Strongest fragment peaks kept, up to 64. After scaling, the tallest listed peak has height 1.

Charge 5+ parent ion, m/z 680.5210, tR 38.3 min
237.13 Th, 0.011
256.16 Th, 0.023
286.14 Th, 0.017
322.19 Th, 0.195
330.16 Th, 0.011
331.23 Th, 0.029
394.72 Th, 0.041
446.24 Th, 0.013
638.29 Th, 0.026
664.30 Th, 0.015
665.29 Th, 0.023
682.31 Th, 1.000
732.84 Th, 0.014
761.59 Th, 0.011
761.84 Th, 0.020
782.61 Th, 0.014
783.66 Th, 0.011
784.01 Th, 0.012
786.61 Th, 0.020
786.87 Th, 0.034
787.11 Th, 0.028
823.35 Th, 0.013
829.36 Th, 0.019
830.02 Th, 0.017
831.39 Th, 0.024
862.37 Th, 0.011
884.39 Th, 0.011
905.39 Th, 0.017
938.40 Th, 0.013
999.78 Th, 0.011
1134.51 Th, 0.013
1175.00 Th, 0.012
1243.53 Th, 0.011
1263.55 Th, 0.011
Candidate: [Carbamyl]-LVTDLTKVHTEC[Carbamidomethyl]C[Carbamidomethyl]HGDLLEC[Carbamidomethyl]ADDRADLAK, probability 90%
Modifications: carbamylation on the N-terminus, carbamidomethylation on C12, carbamidomethylation on C13 and carbamidomethylation on C20; Elemental formula: C139H228N42O51S3; Monoisotopic mass: 3397.5701 Da; Precursor mass error: -0.4 ppm; Cleavages seen: 9 of 28; Species: Homo sapiens; Residues whose order the peaks leave open: L1-V2, T3-K7, T10-H14, G15-L18, C20-D22, D23-D26, L27-K29
Interpreted peaks: b2 at 256.16 | y3 at 331.23 | y7²⁺ at 394.72 | y20³⁺ at 783.66 | y21³⁺ at 829.36 | y15²⁺ at 831.39 | y22³⁺ at 862.37 | y10 at 1134.51 | y20²⁺ at 1175.00 | y21²⁺ at 1243.53 | y11 at 1263.55

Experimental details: The sample was obtained from Homo sapiens. Sample conditions: material: lung tissue; clinical group: lung squamous cell carcinoma tumor; method: label-free LC-MS/MS, Q Exactive, basic reversed-phase fractionation; fraction: bRPLC fraction 03. Cleaved with trypsin. Tandem mass spectra were obtained by HCD.